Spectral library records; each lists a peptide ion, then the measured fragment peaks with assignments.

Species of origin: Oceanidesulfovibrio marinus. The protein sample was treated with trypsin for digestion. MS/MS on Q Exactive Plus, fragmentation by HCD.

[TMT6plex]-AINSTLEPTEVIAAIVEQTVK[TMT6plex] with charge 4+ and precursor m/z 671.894
101.071 7 immonium Q
102.055 19 immonium E
136.076 30
171.113 6 int. PT-CO
181.097 13 int. PT-H2O
199.108 9 int. PT
201.123 7 int. TV
229.118 14 int. EV
230.170 10 whole tag
240.098 9
243.134 12 int. LE
256.165 9 int. IAA
292.129 22
293.113 9
299.181 7
301.207 6 b1
310.139 29 int. EPT-H2O
328.150 28 int. EPT
331.694 10
335.708 7
340.700 35
341.145 6
343.723 11 y4-H2O^2+
349.705 26
355.234 8 int. VIAA
376.275 100 y1
379.244 8
399.224 6
406.247 23
414.291 13 b2
427.218 30 int. PTEV
475.344 68 y2
484.276 6
528.335 13 b3
540.303 11 int. PTEVI
547.344 7
569.293 6
576.392 54 y3
597.357 11 b4-H2O
611.340 15 int. PTEVIA
615.366 13 b4
634.340 11
660.428 29
682.377 30
683.875 7
686.440 8 y4-H2O
687.425 9 y4-NH3
688.419 6 a5
692.880 13
698.403 38 b5-H2O
704.451 27 y4
716.414 50 b5
795.460 14
815.483 11 y13^2+
829.498 31 b6
833.493 27 y5
870.565 21
914.550 6 y6-H2O
932.562 21 y6
958.541 73 b7
1033.628 6
1045.646 8 y7
1116.681 8 y8
1187.721 9 y9
Conf.: secure

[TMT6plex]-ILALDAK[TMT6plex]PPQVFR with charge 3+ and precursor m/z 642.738
110.071 12
120.081 12 immonium F
136.076 4
158.092 3 y1-NH3
160.679 3
160.687 3
160.762 3
160.771 3
173.149 3
175.119 26 y1
175.156 3
176.160 5
220.122 4
220.138 5
230.170 50 whole tag
248.180 5
305.160 4 y2-NH3
315.259 12 a1
319.140 4
323.171 3 int. PPQ
343.253 24 b1
345.196 3
372.213 4 y6^2+
376.275 21
410.234 3
414.226 3
414.727 4
422.239 3 int. PPQV
429.301 7 int. AK[TMT6plex]
447.312 4
452.751 4
456.338 12 b2
458.280 8
473.327 12
475.344 3
502.294 4
527.374 10 b3
543.366 3
550.842 3 y7^2+
571.364 22
575.828 4
578.398 5
585.860 3
586.360 100 y8^2+
592.394 49 b7^2+
614.407 3
636.732 4 precursor-H2O^3+
640.459 4 b4
646.366 3 y5
689.389 5
700.916 3
726.393 7 y6-NH3
735.935 6 y11^2+
743.418 25 y6
753.475 6 b10^2+
755.486 41 b5
792.476 15 y12^2+
803.011 7 b11^2+
849.020 7
876.539 8 b12^2+
884.538 13
885.038 30
910.488 3
1014.585 3
Conf.: secure

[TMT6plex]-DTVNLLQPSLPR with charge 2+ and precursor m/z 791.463
101.071 11 immonium Q
120.081 14
136.076 24
140.081 9
175.119 37 y1
176.159 10
185.092 10 int. PS
197.859 17
197.871 13
197.984 12
197.996 9
212.139 14
230.170 93 whole tag
247.144 13
248.181 25
255.145 84 y2-NH3
272.171 62 y2
273.212 15
275.138 20
280.165 12
333.699 9
345.196 95 b1
374.206 10
376.275 27
385.255 8 y3
386.723 11
418.249 16 a2
443.265 17
446.244 48 b2
447.311 10
448.316 10
472.293 10 y4
517.319 12 a3
519.288 14
545.313 41 b3
552.313 18 y5-NH3
562.339 9
563.343 10
569.340 100 y5
584.812 9
659.355 51 b4
666.393 20
697.399 25 y6
720.431 11
744.446 12 a5
769.450 26
772.440 60 b5
782.457 44 precursor-H2O^2+
782.953 76 precursor-NH3^2+
810.482 35 y7
885.524 60 b6
923.568 19 y8
975.538 10
992.551 11
1013.582 82 b7
1037.610 35 y9
1136.680 20 y10
1237.726 36 y11
1310.747 9 b10
1352.760 15
1423.790 23
1424.790 41
1426.800 40
1427.806 43
Conf.: secure

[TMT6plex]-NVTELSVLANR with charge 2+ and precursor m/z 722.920
110.072 11
112.087 6 immonium R-NH3
120.081 11
136.076 11
158.092 9 y1-NH3
175.119 64 y1
176.159 10
180.724 11
180.734 7
230.170 100 whole tag
248.180 32
255.109 7
272.135 16 y2-NH3
300.155 6
301.668 7
315.258 9
316.218 10 a1
343.173 13 y3-NH3
343.254 18
344.212 48 b1
360.198 7 y3
376.275 22
414.290 9
415.285 20 a2
428.242 15
443.281 21 b2
473.285 6 y4
473.328 10
477.776 11
490.317 9
544.331 14 b3
546.267 11
658.431 9
659.383 13 y6
673.370 23 b4
690.419 40
700.906 13
701.061 12
705.406 7
713.414 6
713.912 29 precursor-H2O^2+
714.409 65 precursor-NH3^2+
743.419 9
772.464 20 y7
786.455 17 b5
855.477 11 b6-H2O
856.500 6
873.482 15 b6
898.435 7
901.511 7 y8
954.545 17 b7-H2O
972.557 17 b7
1002.558 33 y9
1005.047 7
1085.639 13 b8
1101.624 20 y10
1156.677 8 b9
1215.669 18
1269.682 7
1270.705 6
1285.696 8
1286.705 50
1287.705 57
1290.716 17
Conf.: secure